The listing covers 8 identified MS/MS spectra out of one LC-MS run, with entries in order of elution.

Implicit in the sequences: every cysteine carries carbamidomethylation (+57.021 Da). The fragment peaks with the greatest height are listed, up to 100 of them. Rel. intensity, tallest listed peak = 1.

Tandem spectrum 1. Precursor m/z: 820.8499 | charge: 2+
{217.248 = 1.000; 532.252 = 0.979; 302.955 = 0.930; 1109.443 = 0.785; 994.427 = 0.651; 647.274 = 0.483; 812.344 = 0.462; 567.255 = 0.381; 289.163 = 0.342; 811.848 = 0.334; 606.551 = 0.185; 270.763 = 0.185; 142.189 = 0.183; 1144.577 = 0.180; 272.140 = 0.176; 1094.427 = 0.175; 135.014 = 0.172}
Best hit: YGATDRSQDDGGENR
How sure: 0.90
Assigned peaks: 289.163 [y2]; 532.252 [y5]; 647.274 [y6]; 567.255 [y10++]; 994.427 [b9]; 1109.443 [b10]; 272.140 [y2-NH3]; 811.848 [precursor-H2O++]; 812.344 [precursor-NH3++]

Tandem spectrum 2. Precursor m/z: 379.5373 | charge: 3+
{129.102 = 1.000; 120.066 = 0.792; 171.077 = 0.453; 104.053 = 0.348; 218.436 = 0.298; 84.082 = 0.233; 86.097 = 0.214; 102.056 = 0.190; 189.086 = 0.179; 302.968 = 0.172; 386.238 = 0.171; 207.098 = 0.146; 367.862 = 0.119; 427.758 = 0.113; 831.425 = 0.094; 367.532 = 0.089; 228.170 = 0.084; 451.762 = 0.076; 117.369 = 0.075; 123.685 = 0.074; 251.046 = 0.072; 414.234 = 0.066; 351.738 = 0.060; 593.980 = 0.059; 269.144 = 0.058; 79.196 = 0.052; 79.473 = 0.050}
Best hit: VKGEKSGLMST
How sure: 0.90
Assigned peaks: 120.066 [y1]; 207.098 [y2]; 228.170 [b2]; 414.234 [b4]; 102.056 [y1-H2O]; 189.086 [y2-H2O]; 386.238 [a4]; 84.082 [immonium K-NH3]; 86.097 [immonium L/I]; 104.053 [immonium M]

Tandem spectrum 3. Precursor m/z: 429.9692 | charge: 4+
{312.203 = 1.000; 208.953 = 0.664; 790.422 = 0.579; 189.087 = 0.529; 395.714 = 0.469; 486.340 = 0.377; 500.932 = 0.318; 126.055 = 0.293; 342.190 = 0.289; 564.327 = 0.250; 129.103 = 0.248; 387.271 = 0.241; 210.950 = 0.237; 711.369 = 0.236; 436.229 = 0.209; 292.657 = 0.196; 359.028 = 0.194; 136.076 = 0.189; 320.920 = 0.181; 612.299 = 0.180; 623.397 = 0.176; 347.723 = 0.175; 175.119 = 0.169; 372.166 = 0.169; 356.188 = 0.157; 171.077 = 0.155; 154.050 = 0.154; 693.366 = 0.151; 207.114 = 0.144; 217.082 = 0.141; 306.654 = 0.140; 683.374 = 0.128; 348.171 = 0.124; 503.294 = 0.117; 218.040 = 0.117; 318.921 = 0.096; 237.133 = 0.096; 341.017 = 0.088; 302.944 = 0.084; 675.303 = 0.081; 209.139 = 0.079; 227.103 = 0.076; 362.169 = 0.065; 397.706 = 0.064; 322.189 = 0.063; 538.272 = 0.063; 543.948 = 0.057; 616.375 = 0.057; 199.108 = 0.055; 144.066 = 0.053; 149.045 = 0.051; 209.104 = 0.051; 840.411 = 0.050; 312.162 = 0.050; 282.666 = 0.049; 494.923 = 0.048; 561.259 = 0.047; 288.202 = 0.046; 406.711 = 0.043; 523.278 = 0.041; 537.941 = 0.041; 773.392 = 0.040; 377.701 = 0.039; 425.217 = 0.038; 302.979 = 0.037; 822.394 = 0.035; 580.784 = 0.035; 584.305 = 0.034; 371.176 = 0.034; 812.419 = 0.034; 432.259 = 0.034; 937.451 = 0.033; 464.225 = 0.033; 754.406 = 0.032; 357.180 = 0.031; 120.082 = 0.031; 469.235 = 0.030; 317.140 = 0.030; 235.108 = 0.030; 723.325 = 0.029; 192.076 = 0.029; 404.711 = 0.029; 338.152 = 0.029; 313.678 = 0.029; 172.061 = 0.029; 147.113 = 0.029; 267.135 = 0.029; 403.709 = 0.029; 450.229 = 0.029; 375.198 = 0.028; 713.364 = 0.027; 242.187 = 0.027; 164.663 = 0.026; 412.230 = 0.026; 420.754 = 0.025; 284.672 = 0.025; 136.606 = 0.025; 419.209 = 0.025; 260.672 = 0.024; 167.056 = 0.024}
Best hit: SEGGHRGFVPEKNFR
How sure: 0.99
Assigned peaks: 175.119 [y1]; 322.189 [y2]; 436.229 [y3]; 564.327 [y4]; 282.666 [y4++]; 693.366 [y5]; 790.422 [y6]; 395.714 [y6++]; 500.932 [y13+++]; 543.948 [y14+++]; 217.082 [b2]; 464.225 [b9++]; 419.209 [y3-NH3]; 773.392 [y6-NH3]; 189.087 [a2]; 120.082 [immonium F]
Apparently also in the isolation window: YAHVVLR/2 at m/z 429.25, with 235.108 [b2]; 288.202 [y2]; 372.166 [b3]; 387.271 [y3]; 486.340 [y4]; 623.397 [y5]

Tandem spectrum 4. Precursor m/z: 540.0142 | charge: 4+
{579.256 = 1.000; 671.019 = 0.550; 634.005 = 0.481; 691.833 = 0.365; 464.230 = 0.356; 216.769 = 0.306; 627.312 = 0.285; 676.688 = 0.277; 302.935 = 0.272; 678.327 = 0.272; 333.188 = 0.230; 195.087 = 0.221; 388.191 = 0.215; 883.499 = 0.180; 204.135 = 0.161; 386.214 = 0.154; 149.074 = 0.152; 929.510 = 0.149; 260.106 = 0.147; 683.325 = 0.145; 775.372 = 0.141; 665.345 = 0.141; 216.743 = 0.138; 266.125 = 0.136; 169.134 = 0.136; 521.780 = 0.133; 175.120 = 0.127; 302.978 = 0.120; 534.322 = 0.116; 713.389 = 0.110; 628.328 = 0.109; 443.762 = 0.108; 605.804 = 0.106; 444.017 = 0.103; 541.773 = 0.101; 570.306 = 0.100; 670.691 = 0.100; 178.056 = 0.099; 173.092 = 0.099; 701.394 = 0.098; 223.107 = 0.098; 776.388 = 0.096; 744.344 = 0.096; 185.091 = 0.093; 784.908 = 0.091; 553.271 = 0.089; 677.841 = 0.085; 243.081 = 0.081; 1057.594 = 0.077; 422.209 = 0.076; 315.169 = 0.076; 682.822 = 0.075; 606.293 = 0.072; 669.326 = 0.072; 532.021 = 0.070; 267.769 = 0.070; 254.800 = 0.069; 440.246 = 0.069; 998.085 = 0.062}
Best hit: TAGRPGKENINDEPVDMSAR
How sure: 0.90
Assigned peaks: 175.120 [y1]; 333.188 [y3]; 464.230 [y4]; 579.256 [y5]; 678.327 [y6]; 775.372 [y7]; 388.191 [y7++]; 173.092 [b2]; 386.214 [b4]; 627.312 [b12++]; 691.833 [b13++]; 682.822 [b13-H2O++]; 683.325 [b13-NH3++]

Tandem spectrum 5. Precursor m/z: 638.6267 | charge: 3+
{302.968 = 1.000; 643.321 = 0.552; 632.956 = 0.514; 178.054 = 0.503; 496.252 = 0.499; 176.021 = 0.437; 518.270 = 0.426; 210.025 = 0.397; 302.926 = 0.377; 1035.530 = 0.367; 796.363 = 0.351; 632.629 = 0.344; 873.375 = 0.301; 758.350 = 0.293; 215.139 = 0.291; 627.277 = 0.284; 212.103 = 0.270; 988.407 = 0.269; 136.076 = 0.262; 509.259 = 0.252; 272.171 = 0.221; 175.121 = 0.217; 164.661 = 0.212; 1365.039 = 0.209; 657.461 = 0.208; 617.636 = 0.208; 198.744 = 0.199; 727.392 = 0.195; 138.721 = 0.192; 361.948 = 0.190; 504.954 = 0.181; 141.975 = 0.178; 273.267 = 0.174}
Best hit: QAARQEELDDDFSYAR
How sure: 0.90
Assigned peaks: 175.121 [y1]; 496.252 [y4]; 643.321 [y5]; 758.350 [y6]; 873.375 [y7]; 988.407 [y8]; 796.363 [b7-NH3]; 627.277 [b11-H2O++]; 632.629 [precursor-H2O+++]; 632.956 [precursor-NH3+++]; 136.076 [immonium Y]

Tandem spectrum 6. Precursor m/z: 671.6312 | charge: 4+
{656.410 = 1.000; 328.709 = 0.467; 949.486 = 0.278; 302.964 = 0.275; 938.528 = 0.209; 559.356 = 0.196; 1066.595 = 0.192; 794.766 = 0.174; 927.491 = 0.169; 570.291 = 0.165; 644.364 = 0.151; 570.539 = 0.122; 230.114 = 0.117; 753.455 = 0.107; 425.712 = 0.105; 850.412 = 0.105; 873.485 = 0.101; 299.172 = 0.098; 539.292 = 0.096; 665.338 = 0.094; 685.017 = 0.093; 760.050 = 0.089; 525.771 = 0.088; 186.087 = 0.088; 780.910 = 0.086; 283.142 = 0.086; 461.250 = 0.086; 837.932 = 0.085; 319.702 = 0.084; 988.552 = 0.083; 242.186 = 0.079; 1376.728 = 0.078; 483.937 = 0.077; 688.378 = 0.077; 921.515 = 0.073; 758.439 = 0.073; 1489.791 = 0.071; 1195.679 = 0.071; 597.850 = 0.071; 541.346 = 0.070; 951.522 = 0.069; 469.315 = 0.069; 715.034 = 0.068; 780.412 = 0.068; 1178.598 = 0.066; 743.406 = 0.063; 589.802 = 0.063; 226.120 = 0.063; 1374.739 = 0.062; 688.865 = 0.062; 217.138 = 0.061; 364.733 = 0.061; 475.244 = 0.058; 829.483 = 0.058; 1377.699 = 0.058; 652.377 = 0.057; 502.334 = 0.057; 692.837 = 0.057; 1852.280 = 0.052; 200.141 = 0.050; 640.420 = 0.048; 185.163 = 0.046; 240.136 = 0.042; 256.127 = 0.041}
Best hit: IATGHGQQGVTQVVLKGAPGQPGTILR
How sure: 0.90
Assigned peaks: 502.334 [y4]; 559.356 [y5]; 656.410 [y6]; 328.709 [y6++]; 938.528 [y9]; 1066.595 [y11]; 597.850 [y12++]; 753.455 [y15++]; 665.338 [b7]; 850.412 [b9]; 425.712 [b9++]; 949.486 [b10]; 475.244 [b10++]; 525.771 [b11++]; 1178.598 [b12]; 589.802 [b12++]; 1376.728 [b14]; 688.865 [b14++]; 1489.791 [b15]; 873.485 [b18++]; 541.346 [y5-H2O]; 319.702 [y6-H2O++]; 921.515 [y9-NH3]; 186.087 [internal GQ]; 226.120 [internal QP]; 230.114 [internal TQ]; 242.186 [internal LK]; 256.127 [internal PGT]; 283.142 [internal PGQ]

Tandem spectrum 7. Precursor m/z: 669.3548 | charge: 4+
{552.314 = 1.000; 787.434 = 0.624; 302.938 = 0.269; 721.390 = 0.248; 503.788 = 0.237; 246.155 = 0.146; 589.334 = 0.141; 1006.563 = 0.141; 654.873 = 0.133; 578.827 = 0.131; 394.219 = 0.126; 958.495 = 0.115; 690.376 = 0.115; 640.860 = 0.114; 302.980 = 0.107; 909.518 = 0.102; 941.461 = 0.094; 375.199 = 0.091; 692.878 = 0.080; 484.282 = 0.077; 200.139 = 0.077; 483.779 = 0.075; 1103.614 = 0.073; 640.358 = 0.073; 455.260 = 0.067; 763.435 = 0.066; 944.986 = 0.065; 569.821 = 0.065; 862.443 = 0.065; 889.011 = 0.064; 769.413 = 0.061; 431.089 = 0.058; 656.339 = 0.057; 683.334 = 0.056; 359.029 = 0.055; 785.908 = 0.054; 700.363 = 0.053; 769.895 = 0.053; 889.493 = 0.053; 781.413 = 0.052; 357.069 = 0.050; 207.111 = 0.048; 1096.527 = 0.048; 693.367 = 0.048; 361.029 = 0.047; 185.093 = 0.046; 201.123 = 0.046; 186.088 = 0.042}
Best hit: ETAKRPVGGFLLDGFQGNPTTLEAR
How sure: 0.90
Assigned peaks: 246.155 [y2]; 375.199 [y3]; 589.334 [y5]; 690.376 [y6]; 787.434 [y7]; 394.219 [y7++]; 958.495 [y9]; 578.827 [b11++]; 692.878 [b13++]; 721.390 [b14++]; 769.413 [y7-H2O]; 941.461 [y9-NH3]; 569.821 [b11-H2O++]; 785.908 [b15-H2O++]

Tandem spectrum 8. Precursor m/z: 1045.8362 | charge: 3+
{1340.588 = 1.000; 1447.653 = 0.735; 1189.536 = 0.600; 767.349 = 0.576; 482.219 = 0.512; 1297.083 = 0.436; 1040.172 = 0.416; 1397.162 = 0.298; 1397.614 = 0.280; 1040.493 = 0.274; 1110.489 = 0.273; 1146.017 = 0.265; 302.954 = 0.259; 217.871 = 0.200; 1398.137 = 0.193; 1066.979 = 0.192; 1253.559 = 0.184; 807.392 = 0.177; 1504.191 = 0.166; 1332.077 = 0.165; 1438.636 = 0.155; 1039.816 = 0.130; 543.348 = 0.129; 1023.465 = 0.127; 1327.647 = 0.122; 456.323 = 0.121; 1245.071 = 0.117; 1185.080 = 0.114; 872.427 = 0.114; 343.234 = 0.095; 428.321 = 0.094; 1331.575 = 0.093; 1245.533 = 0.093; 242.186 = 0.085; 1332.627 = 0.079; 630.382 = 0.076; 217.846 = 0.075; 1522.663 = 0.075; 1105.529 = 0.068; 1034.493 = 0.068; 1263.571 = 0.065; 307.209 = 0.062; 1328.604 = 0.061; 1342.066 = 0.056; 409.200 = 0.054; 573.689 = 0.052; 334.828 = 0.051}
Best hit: KITLSSQSASSSSEEGYLERIDGLDFCR
How sure: 0.99
Assigned peaks: 482.219 [y3]; 767.349 [y6]; 807.392 [y13++]; 1023.465 [y17++]; 1066.979 [y18++]; 1110.489 [y19++]; 1146.017 [y20++]; 1189.536 [y21++]; 1253.559 [y22++]; 1297.083 [y23++]; 1340.588 [y24++]; 1447.653 [y26++]; 1504.191 [y27++]; 242.186 [b2]; 343.234 [b3]; 456.323 [b4]; 543.348 [b5]; 630.382 [b6]; 1185.080 [b22++]; 1327.647 [b25++]; 1263.571 [y10-NH3]; 1331.575 [y24-H2O++]; 1332.077 [y24-NH3++]; 1438.636 [y26-H2O++]; 428.321 [a4]; 1039.816 [precursor-H2O+++]; 1040.172 [precursor-NH3+++]

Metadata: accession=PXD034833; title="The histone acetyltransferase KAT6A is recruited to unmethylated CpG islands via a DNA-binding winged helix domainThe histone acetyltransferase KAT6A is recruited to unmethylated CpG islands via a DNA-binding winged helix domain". The biological material was derived from Homo sapiens. Affinity purification–mass spectrometry to identify interaction partners of the histone acetyltransferase KAT6A. FLAG-HA-tagged wild-type KAT6A, a winged helix WH1 KQ-AA DNA-binding mutant and a FLAG-HA-GFP control were stably expressed in HEK293 cells and immunoprecipitated, in biological triplicates. Conditions of this sample: strain: HEK293; material: cells; extract: FLAG immunoprecipitation. For digestion, trypsin was used. Instrument: Q Exactive HF; fragmentation: HCD.